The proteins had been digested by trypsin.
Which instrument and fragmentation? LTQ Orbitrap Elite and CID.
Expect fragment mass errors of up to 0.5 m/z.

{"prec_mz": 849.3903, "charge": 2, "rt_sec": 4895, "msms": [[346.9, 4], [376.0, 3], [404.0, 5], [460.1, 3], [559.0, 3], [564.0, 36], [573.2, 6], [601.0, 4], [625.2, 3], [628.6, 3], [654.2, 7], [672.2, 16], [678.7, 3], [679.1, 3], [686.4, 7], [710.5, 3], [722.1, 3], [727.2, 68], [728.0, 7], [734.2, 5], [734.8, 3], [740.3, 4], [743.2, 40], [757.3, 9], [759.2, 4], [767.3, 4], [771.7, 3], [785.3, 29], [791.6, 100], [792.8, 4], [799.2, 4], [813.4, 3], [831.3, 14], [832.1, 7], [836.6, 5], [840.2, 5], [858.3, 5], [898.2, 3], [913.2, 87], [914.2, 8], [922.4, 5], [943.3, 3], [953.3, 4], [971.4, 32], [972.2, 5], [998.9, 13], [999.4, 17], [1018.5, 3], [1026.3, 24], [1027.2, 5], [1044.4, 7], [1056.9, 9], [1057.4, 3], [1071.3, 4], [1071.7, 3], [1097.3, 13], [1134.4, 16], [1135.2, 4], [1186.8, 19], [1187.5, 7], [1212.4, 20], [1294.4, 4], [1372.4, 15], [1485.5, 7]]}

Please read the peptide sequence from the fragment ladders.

With a charge of 2+, the precursor at m/z 849.3903 amounts to 1696.766 Da as a neutral molecule.

Stepping through the y ions from the C-terminus, beginning from water plus a proton (19.018):
y ion 404.0: +385.0 = an open gap
y ion 564.0: +160.0 = C(+57.02)
y ion 727.2: +163.2 = Y
y ion 913.2: +186.0 = W
y ion 1026.3: +113.1 = L/I
y ion 1097.3: +71.0 = A
y ion 1212.4: +115.1 = D
y ion 1372.4: +160.0 = C(+57.02)
y ion 1485.5: +113.1 = L/I
Subtracting the last y ion from MH+: 212.3 = a gap that may be D + P, or L/I + V (this step gives no order)

Reading from the N-terminal end, the b series starts at a proton (1.007):
b ion 601.0: +600.0 = an open gap
b ion 672.2: +71.2 = A
b ion 785.3: +113.1 = L/I
b ion 971.4: +186.1 = W
b ion 1134.4: +163.0 = Y
b ion 1294.4: +160.0 = C(+57.02)
From the final b ion to the full peptide (MH+, water subtracted): 385.4 = an open gap

Putting the steps together: [212.3]LC[Carbamidomethyl]DALWYC[Carbamidomethyl][385.0]. This is not a full sequence. L is written for L/I.

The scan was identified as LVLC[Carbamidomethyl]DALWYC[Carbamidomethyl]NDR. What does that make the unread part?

- LV: calculated 212.152, observed 212.3
- NDR: calculated 385.171, observed 385.0
Peptide mass: 1696.770 Da (calculated).

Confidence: very high
Fragment assignments:
ion	m/z
y3	404.0
y4	564.0
a5	573.2
b5	601.0
b6-18	654.2
b6	672.2
y5	727.2
y5 M+1	728.0
y11^2+	743.2
a7	757.3
b7-18	767.3
b7	785.3
y6	913.2
y6 M+1	914.2
b8-18	953.3
b8	971.4
b8 M+1	972.2
y7	1026.3
y7 M+1	1027.2
y8	1097.3
b9	1134.4
b9 M+1	1135.2
y9	1212.4
b10	1294.4
y10	1372.4
y11	1485.5